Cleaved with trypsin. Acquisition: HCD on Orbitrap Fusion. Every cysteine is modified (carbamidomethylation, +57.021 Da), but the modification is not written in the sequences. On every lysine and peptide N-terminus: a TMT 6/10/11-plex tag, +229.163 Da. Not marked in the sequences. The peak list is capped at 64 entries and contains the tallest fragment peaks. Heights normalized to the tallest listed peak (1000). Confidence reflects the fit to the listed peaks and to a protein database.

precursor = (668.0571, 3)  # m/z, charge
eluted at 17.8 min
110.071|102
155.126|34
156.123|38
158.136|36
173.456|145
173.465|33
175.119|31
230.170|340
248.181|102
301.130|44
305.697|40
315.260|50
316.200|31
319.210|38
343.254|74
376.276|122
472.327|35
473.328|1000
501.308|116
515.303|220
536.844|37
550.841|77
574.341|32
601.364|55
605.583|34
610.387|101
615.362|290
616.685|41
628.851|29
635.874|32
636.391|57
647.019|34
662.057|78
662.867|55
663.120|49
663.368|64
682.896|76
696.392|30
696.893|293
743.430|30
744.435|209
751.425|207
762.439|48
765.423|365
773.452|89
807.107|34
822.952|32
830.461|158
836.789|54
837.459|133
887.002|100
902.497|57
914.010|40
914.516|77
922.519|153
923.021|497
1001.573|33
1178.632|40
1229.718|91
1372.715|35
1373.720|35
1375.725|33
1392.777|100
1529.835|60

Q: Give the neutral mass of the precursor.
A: 2001.149 Da, where the mass equals 3 times (m/z − 1.00728).

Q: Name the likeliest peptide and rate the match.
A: IGDKEVEYHPK 99%

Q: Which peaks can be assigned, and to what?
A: 376.28 y1 +K; 473.33 y2 +P; 610.39 y3 +H; 305.70 y3++; 773.45 y4 +Y; 902.50 y5 +E; 744.44 y8++ +KEV; 830.46 y10++ +GD; 343.25 b1 +I; 515.30 b3 +GD; 501.31 b5++ +KE; 550.84 b6++ +V; 1229.72 b7 +E; 615.36 b7++; 1392.78 b8 +Y; 696.89 b8++; 1529.84 b9 +H; 765.42 b9++; 315.26 a1; 662.06 parent-H2O+++; 301.13 int. YH; 110.07 immonium H; 230.17 tag ion

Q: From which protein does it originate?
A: Dynein axonemal heavy chain 17 (DNAH17, Q9UFH2), residues 3514 to 3524.